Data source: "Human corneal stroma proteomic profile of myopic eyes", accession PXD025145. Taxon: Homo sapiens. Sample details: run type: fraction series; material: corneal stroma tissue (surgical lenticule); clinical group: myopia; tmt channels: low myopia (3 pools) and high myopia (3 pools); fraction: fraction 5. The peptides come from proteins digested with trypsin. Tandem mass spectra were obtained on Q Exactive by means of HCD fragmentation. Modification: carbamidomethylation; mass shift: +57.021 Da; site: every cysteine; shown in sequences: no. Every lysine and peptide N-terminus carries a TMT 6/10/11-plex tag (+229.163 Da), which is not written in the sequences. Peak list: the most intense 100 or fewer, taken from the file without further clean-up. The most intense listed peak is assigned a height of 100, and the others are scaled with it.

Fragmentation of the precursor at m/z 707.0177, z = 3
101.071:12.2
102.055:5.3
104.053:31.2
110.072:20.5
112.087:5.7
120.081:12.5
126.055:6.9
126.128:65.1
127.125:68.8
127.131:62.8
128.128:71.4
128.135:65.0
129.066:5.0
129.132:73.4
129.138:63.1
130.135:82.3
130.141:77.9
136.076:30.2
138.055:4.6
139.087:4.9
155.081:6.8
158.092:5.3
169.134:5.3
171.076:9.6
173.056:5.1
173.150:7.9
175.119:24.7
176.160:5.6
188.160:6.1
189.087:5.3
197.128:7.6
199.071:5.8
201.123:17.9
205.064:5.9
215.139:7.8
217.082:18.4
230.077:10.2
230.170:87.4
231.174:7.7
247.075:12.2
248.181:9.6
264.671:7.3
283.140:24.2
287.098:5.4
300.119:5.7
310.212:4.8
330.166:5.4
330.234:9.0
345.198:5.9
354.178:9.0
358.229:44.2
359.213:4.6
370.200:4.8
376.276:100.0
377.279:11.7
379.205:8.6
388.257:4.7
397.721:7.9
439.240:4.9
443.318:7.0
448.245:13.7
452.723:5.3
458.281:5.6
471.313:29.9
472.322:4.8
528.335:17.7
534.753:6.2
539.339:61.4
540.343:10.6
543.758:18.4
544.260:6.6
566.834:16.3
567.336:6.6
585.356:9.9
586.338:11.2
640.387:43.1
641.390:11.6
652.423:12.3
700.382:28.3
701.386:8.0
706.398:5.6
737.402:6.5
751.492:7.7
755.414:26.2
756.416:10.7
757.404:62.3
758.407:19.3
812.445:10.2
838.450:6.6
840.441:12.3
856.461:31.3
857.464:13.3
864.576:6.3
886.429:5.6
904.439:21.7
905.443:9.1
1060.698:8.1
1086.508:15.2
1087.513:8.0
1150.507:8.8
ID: QIGGDGM[Oxidation]MDITDTYK
Certainty: secure
Matched intensity: 79%
Cleavages seen: 13 of 14
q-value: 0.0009
Precursor neutral mass: 2118.031 Da
Explained peaks:
* 376.276 = y1
* 230.170 = cleaved tag
* 130.135 = reporter
* 130.141 = reporter
* 129.132 = reporter
* 128.128 = reporter
* 127.125 = reporter
* 126.128 = reporter
* 128.135 = reporter
* 129.138 = reporter
* 127.131 = reporter
* 757.404 = b6
* 539.339 = y2
* 358.229 = b1
* 640.387 = y3
* 856.461 = y5
* 104.053 = Imm-M
* 136.076 = Imm-Y
* 471.313 = b2
* 700.382 = b5
* 755.414 = y4
* 904.439 = b7
* 758.407 = b6 iso1
* 217.082 = int. TD
* 528.335 = b3
* 1086.508 = b9-64
* 857.464 = y5 iso1
* 840.441 = b7-64
* 101.071 = Imm-Q
* 247.075 = int. MD
* 377.279 = y1 iso1
* 641.390 = y3 iso1
* 756.416 = y4 iso1
* 540.343 = y2 iso1
* 230.077 = int. GGD
* 585.356 = b4
* 905.443 = b7 iso1
* 330.234 = a1
* 1150.507 = b9
* 701.386 = b5 iso1
* 1087.513 = b9-64 iso1
* 215.139 = int. IT
* 231.174 = cleaved tag iso1
* 197.128 = int. IT-18
* 443.318 = a2
* 838.450 = y5-18
* 737.402 = y4-18
* 205.064 = int. GM[Oxidation]
* 199.071 = int. TD-18
* 886.429 = b7-18
* 287.098 = int. GGDG
* 330.166 = int. DIT
* 189.087 = int. TD-28
* 173.056 = int. GD